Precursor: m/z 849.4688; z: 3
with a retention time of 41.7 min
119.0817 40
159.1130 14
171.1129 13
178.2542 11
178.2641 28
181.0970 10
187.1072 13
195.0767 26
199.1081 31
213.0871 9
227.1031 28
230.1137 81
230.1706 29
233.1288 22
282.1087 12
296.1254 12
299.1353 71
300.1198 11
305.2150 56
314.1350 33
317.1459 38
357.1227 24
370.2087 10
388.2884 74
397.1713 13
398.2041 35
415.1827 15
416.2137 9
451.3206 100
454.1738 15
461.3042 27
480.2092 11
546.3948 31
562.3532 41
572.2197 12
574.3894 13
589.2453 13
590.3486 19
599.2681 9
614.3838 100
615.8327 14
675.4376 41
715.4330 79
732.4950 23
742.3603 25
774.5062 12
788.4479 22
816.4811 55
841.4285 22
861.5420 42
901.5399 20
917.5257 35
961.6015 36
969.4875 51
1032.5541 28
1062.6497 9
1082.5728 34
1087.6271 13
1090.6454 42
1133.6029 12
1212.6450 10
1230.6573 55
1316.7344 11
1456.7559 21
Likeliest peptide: TQSVLK(+304.21)EPEPTDTTTYK(+304.21) [99%]
Mods: a TMTpro tag on K6 and a TMTpro tag on K17
Elemental formula: C100[13C]14H186N22[15N]4O38
Error: +2.9 ppm
Bond coverage: 13 of 16
Species: Mus musculus
Precursor neutral mass: 2545.385 Da
Order not shown by the fragments: T1-Q2, L5-K6, P8-E9
Fragment annotation: 451.32: y1 | 614.38: y2 | 715.43: y3 | 816.48: y4 | 917.53: y5 | 1032.55: y6 | 1133.60: y7 | 1230.66: y8 | 615.83: y8++ | 1456.76: y10 | 230.11: b2 | 317.15: b3 | 416.21: b4 | 961.60: b6 | 1090.65: b7 | 1316.73: b9 | 1212.65: y8-H2O | 213.09: b2-NH3 | 299.14: b3-H2O | 300.12: b3-NH3 | 398.20: b4-H2O | 1062.65: a7 | 159.11: int. SV-CO | 171.11: int. PT-CO | 181.10: int. PT-H2O | 187.11: int. SV | 199.11: int. PT | 227.10: int. EP | 296.13: int. PTD-H2O | 314.14: int. PTD | 415.18: int. PTDT | 546.39: int. LK(+304.21) | 562.35: int. K(+304.21)E | 675.44: int. LK(+304.21)E | 732.50: int. SVLK(+304.21) | 774.51: int. VLK(+304.21)E | 788.45: int. K(+304.21)EPE | 305.22: whole tag

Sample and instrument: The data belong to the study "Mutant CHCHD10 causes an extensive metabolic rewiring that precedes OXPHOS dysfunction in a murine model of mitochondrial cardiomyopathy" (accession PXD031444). The sample originates from Mus musculus. Proteins were digested with trypsin. Acquisition: HCD on Orbitrap Fusion Lumos.